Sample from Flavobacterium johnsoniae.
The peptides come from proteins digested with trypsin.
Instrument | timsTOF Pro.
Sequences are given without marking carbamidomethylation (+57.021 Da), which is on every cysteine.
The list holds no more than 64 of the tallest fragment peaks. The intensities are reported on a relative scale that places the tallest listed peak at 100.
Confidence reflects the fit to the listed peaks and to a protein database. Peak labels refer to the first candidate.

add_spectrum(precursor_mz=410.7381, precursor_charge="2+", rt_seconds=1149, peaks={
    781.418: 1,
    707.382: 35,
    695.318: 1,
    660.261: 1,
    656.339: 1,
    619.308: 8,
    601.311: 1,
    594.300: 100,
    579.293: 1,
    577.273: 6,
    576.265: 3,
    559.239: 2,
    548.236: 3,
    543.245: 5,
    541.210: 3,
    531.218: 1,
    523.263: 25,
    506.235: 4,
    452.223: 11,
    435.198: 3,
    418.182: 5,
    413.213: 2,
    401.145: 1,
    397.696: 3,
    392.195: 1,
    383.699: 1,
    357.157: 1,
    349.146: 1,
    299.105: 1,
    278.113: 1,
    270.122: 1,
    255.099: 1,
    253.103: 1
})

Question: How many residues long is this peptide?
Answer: Length: 7 residues.

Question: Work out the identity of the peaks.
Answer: 278.113 -> int YN, 435.198 -> y3-NH3, 452.223 -> y3, 506.235 -> y4-NH3, 523.263 -> y4, 577.273 -> y5-NH3, 594.300 -> y5, 707.382 -> y6

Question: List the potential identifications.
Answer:
#1 LLAAYNR (almost certain)

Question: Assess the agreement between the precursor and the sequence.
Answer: A theoretical m/z of 410.7374 puts the error at +1.7 ppm.

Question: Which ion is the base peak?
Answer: m/z 594.300 is assigned as y5, that is, the last 5 residues (AAYNR), charge 1+.

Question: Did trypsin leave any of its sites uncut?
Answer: No missed sites.

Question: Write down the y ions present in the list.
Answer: y3, y4, y5 and y6.